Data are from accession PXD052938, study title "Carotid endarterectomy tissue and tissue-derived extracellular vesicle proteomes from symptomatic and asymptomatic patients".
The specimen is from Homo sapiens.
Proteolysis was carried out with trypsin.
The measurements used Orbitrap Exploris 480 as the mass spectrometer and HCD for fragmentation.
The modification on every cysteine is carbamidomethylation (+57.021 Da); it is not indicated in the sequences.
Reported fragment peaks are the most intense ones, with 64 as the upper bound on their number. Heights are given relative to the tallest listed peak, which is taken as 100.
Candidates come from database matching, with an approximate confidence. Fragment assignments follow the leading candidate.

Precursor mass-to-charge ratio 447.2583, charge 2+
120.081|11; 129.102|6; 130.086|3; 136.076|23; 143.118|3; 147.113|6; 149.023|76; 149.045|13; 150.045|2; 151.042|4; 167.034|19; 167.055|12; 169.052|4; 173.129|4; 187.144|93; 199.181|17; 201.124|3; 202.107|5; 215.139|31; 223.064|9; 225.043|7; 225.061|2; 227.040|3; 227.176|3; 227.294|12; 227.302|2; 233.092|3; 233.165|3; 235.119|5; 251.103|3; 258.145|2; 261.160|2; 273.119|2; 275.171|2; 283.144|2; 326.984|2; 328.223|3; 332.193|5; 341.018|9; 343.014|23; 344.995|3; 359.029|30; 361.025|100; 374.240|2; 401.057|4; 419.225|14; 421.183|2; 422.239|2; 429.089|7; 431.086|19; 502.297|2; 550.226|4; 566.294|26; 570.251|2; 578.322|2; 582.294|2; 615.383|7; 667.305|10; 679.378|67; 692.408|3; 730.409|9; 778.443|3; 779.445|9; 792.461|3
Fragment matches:
120.081: imm F
129.102: y1-H2O
130.086: y1-NH3
147.113: y1
187.144: a2
215.139: b2
258.145: y2-NH3
273.119: SGQ internal
275.171: y2
328.223: b3
332.193: y3
419.225: y4
566.294: y5
679.378: y6
792.461: y7
Putative peptide: TLLFSGQK [99%]
Precursor mass error: +0.3 ppm
Intensity explained: 36%
Cleavages seen: 7 of 7
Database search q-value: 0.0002
Organism: Homo sapiens